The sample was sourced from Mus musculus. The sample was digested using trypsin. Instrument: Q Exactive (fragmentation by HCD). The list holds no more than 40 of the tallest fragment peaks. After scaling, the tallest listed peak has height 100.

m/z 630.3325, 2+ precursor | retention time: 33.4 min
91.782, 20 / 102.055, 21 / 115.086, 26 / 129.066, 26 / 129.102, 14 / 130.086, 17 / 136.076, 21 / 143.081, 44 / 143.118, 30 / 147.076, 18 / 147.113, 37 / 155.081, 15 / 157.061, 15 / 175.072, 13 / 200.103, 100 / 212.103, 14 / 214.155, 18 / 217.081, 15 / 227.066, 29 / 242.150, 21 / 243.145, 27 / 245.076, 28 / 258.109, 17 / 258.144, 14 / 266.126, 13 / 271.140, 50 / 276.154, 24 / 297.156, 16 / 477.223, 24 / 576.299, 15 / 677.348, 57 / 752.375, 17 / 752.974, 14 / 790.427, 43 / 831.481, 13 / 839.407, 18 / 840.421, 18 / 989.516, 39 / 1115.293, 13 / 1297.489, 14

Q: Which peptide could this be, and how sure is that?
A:
1. AAGAAQLTVNSEK - 0.99

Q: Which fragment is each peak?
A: {"Imm-E": 102.055, "a2": 115.086, "internal-AG": 129.066, "y1-18": 129.102, "y1-17": 130.086, "b2": 143.081, "y1": 147.113, "b3": 200.103, "internal-QL-28": 214.155, "internal-SE": 217.081, "internal-QL": 242.150, "a4": 243.145, "y2-18": 258.144, "b4": 271.140, "y2": 276.154, "y5": 576.299, "y6": 677.348, "y7": 790.427, "y9": 989.516}

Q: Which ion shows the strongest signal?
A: The ion observed at m/z 200.103 is b3. It represents the first 3 residues (AAG), charge 1+.

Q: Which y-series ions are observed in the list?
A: y1, y2, y5, y6, y7 and y9.